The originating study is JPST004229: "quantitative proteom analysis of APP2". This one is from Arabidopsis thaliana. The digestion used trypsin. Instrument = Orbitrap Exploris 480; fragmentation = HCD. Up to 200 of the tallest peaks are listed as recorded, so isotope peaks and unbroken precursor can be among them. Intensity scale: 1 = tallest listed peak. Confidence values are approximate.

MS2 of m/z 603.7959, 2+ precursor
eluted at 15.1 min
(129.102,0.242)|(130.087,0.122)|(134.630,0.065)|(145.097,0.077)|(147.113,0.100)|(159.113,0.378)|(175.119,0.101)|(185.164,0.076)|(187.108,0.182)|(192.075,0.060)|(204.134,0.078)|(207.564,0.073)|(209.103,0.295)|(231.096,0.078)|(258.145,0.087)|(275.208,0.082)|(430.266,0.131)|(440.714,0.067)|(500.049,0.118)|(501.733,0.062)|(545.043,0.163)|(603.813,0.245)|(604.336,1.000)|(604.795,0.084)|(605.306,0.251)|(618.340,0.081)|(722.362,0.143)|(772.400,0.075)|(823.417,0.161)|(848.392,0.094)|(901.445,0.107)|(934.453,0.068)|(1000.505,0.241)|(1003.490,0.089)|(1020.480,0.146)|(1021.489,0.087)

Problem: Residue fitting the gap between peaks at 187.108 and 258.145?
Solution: Taking the difference yields 71.037, in agreement with alanine (A), residue mass 71.037.

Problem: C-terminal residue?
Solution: The residue is lysine (K).

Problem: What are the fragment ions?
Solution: 159.11: a2; 129.10: y1-H2O; 187.11: b2; 1020.48: y10; 430.27: y4; 130.09: y1-NH3; 147.11: y1; 848.39: y8; 1021.49: y10 iso1; 258.15: b3; 618.34: y6

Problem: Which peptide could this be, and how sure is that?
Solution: SVATDDTSPSVK
Probability correct: 0.99

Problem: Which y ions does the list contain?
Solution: y1, y4, y6, y8 and y10.